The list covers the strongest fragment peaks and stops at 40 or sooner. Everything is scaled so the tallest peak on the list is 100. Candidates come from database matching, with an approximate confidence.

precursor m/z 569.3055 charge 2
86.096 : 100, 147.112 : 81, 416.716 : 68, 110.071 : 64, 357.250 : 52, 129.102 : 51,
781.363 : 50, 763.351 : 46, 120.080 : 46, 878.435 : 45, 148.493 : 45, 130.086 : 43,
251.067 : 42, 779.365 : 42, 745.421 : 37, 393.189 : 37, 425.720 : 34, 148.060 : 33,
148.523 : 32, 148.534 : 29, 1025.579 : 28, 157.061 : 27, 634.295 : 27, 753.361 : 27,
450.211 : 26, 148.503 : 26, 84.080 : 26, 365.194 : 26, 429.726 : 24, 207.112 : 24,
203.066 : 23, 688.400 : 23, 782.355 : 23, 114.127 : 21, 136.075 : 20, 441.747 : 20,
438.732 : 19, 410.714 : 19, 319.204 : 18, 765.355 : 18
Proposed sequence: [+27.9949]-LGGHGPSFPLK (strong, 85%)
Elemental formula: C53H80N14O14 | Share of listed intensity explained: 52% | Bond coverage: 6 of 10 | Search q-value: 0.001 | Measured neutral mass: 1136.596 Da | Order taken from the database: L1-G3, P6-S7, P9-L10
Peak annotations: {"y1 +K": 147.112, "y3 +PL": 357.250, "y6 +PSF": 688.400, "y7 +G": 745.421, "y8(2+) +H": 441.747, "b4": 393.189, "b5 +G": 450.211, "b7 +PS": 634.295, "b8 +F": 781.363, "y1-18": 129.102, "y1-17": 130.086, "b8-18": 763.351, "a4": 365.194, "imm K-17": 84.080, "imm L/I": 86.096, "imm H": 110.071, "imm F": 120.080}

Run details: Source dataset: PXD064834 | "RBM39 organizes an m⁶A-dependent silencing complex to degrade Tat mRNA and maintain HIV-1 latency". The sample analysed here came from Homo sapiens. The study looks for host proteins that bind HIV-1 Tat RNA and help maintain latency. In latently infected J-Lat 10.6 cells, a biotinylated Tat-specific RNA probe was used for pull-down and compared with a control RNA probe. Bound proteins were identified by LC-MS/MS. Sample details: strain: J-Lat 10.6 (latently HIV-1-infected Jurkat); material: cell lysate; extract: RNA pull-down eluate. The digest was prepared with trypsin. For these measurements the instrument was Orbitrap Fusion Lumos and fragmentation was done by HCD.